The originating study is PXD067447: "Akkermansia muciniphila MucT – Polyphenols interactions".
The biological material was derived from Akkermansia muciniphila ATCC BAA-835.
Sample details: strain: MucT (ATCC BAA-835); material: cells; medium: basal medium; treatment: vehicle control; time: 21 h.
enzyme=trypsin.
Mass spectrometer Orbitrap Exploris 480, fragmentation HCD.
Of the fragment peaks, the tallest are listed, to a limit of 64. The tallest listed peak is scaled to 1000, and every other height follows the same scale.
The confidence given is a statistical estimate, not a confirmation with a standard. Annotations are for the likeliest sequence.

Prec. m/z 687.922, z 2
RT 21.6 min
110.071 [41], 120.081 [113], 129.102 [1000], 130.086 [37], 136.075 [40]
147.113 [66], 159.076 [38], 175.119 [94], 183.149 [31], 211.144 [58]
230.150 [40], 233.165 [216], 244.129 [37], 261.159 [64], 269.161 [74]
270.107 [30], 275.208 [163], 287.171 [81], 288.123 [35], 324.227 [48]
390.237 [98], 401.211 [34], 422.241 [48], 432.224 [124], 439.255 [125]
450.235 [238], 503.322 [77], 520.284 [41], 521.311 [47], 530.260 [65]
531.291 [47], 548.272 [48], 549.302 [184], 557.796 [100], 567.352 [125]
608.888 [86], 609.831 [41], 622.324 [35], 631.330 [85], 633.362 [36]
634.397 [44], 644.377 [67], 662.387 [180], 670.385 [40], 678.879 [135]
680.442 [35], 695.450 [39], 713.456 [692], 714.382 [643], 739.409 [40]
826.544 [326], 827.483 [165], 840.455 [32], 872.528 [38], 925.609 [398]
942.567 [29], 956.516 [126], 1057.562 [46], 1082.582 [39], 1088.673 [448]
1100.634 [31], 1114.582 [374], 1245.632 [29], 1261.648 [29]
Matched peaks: 147.113 is y1, 275.208 is y2, 390.237 is y3, 503.322 is y4, 713.456 is y6, 826.544 is y7, 925.609 is y8, 1088.673 is y9, 608.888 is y10²⁺, 159.076 is b2, 287.171 is b3, 450.235 is b4, 549.302 is b5, 662.387 is b6, 872.528 is b8, 1100.634 is b10, 129.102 is y1-H2O, 130.086 is y1-NH3, 695.450 is y6-H2O, 269.161 is b3-H2O, 432.224 is b4-H2O, 531.291 is b5-H2O, 644.377 is b6-H2O, 422.241 is a4, 521.311 is a5, 634.397 is a6, 183.149 is int. IP-CO, 211.144 is int. IP, 230.150 is int. TK, 244.129 is int. DK, 324.227 is int. IPI, 439.255 is int. PIID, 567.352 is int. PIIDK, 136.075 is immonium Y
ID: GTKYVIPIIDKK 99%
Modified residues: none
Monoisotopic mass: 1373.8282 Da
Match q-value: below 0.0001
Protein: Uncharacterized protein (Amuc_1099, B2UR40)
Measured neutral mass: 1373.829 Da
Order not shown by the fragments: G1-T2, P7-I8